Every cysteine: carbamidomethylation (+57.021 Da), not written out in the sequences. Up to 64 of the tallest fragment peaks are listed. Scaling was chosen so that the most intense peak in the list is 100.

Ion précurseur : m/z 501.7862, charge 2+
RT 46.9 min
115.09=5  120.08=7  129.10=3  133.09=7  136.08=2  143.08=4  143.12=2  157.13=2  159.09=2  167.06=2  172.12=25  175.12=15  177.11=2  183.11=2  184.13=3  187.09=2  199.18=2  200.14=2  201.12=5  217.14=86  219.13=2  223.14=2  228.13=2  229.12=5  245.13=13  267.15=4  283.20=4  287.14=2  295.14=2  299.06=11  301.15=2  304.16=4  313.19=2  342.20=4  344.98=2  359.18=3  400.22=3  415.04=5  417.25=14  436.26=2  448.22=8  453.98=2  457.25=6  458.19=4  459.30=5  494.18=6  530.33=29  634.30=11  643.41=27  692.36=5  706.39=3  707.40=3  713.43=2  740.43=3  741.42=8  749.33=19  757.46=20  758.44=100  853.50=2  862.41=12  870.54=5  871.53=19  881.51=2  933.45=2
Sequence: MLN[Deamidated]LLLER (99%)
Mods: deamidation on N3 | Chemical formula: C44H79N11O13S | Theoretical neutral mass: 1001.5580 Da | Precursor error: -0.1 ppm | Bond coverage: 7 of 7 | From protein: M-phase inducer phosphatase 3 (CDC25C, P30307) | Position in protein: 28-35 | Protein's organism: Homo sapiens
Assignments:
115.09=5 [?]  120.08=7 [?]  129.10=3 [?]  133.09=7 [?]  136.08=2 [?]  143.08=4 [?]  143.12=2 [?]  157.13=2 [?]  159.09=2 [?]  167.06=2 [?]  172.12=25 [?]  175.12=15 [y1]  177.11=2 [?]  183.11=2 [?]  184.13=3 [?]  187.09=2 [?]  199.18=2 [?]  200.14=2 [?]  201.12=5 [internal-LN[Deamidated]-CO]  217.14=86 [a2]  219.13=2 [?]  223.14=2 [?]  228.13=2 [?]  229.12=5 [internal-LN[Deamidated]]  245.13=13 [b2]  267.15=4 [?]  283.20=4 [?]  287.14=2 [y2-NH3]  295.14=2 [?]  299.06=11 [?]  301.15=2 [?]  304.16=4 [y2]  313.19=2 [?]  342.20=4 [internal-LN[Deamidated]L]  344.98=2 [?]  359.18=3 [?]  400.22=3 [y3-NH3]  415.04=5 [?]  417.25=14 [y3]  436.26=2 [y7 2+]  448.22=8 [?]  453.98=2 [?]  457.25=6 [?]  458.19=4 [?]  459.30=5 [?]  494.18=6 [?]  530.33=29 [y4]  634.30=11 [?]  643.41=27 [y5]  692.36=5 [?]  706.39=3 [?]  707.40=3 [?]  713.43=2 [?]  740.43=3 [y6-H2O]  741.42=8 [y6-NH3]  749.33=19 [?]  757.46=20 [?]  758.44=100 [y6]  853.50=2 [?]  862.41=12 [?]  870.54=5 [?]  871.53=19 [y7]  881.51=2 [?]  933.45=2 [?]

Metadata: The sample was sourced from Homo sapiens. Digestion of the proteins employed trypsin. Tandem mass spectra were obtained by HCD.